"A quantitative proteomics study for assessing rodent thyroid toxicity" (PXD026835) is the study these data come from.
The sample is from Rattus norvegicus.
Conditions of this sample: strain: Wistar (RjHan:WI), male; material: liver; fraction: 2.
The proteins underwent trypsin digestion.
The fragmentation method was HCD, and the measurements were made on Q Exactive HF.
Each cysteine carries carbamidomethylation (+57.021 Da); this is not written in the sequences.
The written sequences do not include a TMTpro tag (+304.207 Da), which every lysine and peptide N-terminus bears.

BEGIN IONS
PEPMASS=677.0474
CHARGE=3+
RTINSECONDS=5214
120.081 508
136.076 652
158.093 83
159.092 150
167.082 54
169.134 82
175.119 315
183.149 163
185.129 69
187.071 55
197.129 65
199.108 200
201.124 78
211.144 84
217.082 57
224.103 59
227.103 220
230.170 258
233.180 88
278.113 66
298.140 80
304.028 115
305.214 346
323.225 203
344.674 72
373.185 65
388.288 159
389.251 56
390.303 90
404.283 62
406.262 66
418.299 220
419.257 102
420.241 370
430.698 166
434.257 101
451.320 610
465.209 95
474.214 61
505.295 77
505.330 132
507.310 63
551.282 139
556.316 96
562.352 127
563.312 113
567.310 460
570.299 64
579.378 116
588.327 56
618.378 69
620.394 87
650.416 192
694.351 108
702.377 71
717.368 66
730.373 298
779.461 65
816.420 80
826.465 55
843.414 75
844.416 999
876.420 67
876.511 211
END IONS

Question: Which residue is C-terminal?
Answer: K = lysine.

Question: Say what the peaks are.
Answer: [(451.320, "y1"), (579.378, "y2"), (650.416, "y3"), (779.461, "y4"), (876.511, "y5"), (420.241, "b1"), (567.310, "b2"), (730.373, "b3"), (844.416, "b4"), (562.352, "y2-NH3"), (702.377, "a3"), (816.420, "a4"), (169.134, "int(VP-CO)"), (183.149, "int(PL-CO)"), (197.129, "int(VP)"), (199.108, "int(PE-CO)"), (211.144, "int(PL)"), (227.103, "int(PE)"), (278.113, "int(YN)"), (298.140, "int(PEA)"), (120.081, "imm. F"), (136.076, "imm. Y"), (305.214, "whole tag")]

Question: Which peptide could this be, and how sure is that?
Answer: {"DFYNPLVPEAQK": 0.99}

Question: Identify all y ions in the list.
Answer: y1, y2, y3, y4 and y5.